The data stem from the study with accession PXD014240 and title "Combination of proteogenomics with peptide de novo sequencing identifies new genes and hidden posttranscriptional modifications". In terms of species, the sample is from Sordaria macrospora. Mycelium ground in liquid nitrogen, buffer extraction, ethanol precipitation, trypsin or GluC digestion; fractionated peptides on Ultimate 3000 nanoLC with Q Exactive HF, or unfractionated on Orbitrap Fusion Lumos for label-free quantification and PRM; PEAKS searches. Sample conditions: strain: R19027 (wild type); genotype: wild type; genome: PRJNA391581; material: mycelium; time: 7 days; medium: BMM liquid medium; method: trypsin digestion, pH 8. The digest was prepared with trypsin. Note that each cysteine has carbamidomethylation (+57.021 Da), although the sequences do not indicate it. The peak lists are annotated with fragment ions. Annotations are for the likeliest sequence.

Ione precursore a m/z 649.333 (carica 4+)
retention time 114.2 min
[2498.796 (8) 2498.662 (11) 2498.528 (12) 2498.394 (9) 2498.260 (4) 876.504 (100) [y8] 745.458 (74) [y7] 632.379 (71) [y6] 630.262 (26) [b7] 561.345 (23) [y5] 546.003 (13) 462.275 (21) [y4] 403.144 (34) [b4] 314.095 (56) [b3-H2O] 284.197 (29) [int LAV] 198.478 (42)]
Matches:
1. DSEAVGAVGTSTVGSSEAIMLAVLAMK	probable
Modifications: none
Chemical formula: C109H188N28O40S2
Calculated mass: 2593.2979 Da
Matched intensity: 81%
Backbone bonds with an ion: 7 of 26
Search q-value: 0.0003
Organism: Sordaria macrospora
Precursor neutral mass: 2593.303 Da
Order not shown by the fragments: D1-A4, V5-A7, V8-I19, L24-K27